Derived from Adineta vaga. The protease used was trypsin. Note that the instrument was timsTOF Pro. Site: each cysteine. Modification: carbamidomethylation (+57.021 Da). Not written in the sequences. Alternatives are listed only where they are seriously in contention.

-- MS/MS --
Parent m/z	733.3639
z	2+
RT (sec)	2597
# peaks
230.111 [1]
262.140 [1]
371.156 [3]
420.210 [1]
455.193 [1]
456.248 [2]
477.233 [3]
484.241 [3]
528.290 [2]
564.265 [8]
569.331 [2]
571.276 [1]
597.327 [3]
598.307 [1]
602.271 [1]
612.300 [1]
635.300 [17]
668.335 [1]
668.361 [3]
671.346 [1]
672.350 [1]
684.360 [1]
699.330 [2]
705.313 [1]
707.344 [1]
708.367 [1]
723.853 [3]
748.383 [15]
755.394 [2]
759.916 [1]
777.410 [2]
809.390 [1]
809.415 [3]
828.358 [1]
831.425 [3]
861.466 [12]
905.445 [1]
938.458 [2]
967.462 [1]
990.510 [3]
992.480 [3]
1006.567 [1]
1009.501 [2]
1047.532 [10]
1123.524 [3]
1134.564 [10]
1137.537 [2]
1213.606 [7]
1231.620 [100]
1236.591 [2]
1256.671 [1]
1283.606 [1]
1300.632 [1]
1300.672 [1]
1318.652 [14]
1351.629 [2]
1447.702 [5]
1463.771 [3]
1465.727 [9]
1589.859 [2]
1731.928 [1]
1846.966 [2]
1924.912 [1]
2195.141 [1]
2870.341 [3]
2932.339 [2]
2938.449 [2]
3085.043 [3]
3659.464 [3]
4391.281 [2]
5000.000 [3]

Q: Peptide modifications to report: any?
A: Nope.

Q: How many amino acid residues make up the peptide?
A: Length: 15 residues.

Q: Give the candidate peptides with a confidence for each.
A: FSPSGELLASGSADK
Posterior probability: 99%
Alternatives: n/a

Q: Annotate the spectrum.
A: 1231.62 (y13) | 635.30 (y7) | 748.38 (y8) | 1318.65 (y14) | 861.47 (y9) | 1047.53 (y11) | 1134.56 (y12) | 1465.73 (p) | 564.27 (y6) | 1213.61 (y13-H2O) | 990.51 (y10) | 597.33 (int PSGELL) | 831.43 (b8) | 477.23 (y5) | 371.16 (int PSGE) | 484.24 (int PSGEL) | 420.21 (y4) | 1300.63 (y14-H2O) | 262.14 (y2)
Further peaks fit a co-eluting peptide: YYQAETSFGIER [z=2] - 455.19 (b3) | 708.37 (y6) | 809.42 (y7) | 938.46 (y8) | 1009.50 (y9)